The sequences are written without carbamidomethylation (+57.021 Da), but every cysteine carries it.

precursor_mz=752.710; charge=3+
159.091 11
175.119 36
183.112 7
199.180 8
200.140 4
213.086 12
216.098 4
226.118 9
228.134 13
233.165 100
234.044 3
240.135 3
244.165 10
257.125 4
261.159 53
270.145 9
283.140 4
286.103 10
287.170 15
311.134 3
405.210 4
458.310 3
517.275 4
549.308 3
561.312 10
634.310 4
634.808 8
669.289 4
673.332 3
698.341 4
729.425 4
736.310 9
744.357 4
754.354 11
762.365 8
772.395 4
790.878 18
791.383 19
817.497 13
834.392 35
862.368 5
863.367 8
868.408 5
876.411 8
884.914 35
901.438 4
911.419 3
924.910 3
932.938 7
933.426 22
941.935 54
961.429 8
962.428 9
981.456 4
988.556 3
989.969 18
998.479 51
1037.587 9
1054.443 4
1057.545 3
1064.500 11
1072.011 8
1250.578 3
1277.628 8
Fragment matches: 159.091 -> W immonium | 175.119 -> y1 | 200.140 -> int. LN-CO | 216.098 -> int. NT | 228.134 -> int. LN | 233.165 -> a2 | 257.125 -> int. QQ | 261.159 -> b2 | 405.210 -> y3 | 561.312 -> y4 | 634.310 -> y9++ | 673.332 -> y5-NH3 | 698.341 -> y10++ | 762.365 -> y11++ | 772.395 -> y6-NH3 | 790.878 -> y12++ | 791.383 -> y12++ M+1 | 834.392 -> y13++ | 876.411 -> y14-NH3++ | 884.914 -> y14++ | 901.438 -> y7-NH3 | 932.938 -> y15-H2O++ | 933.426 -> y15-NH3++ | 941.935 -> y15++ | 989.969 -> y16-NH3++ | 998.479 -> y16++ | 1064.500 -> y8-NH3 | 1072.011 -> y17++ | 1250.578 -> y9-NH3
Proposed peptides:
#1 LFLNTSGQQWYEVERTER | 99%
Elemental formula: C100H150N28O32
Backbone bonds with an ion: 12 of 17
Measured neutral mass: 2255.108 Da

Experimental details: Origin (species): Homo sapiens. Sample conditions: material: lung tissue; clinical group: lung squamous cell carcinoma tumor; method: label-free LC-MS/MS, Q Exactive, basic reversed-phase fractionation; fraction: bRPLC fraction 06. The technique used to fragment the peptides was HCD.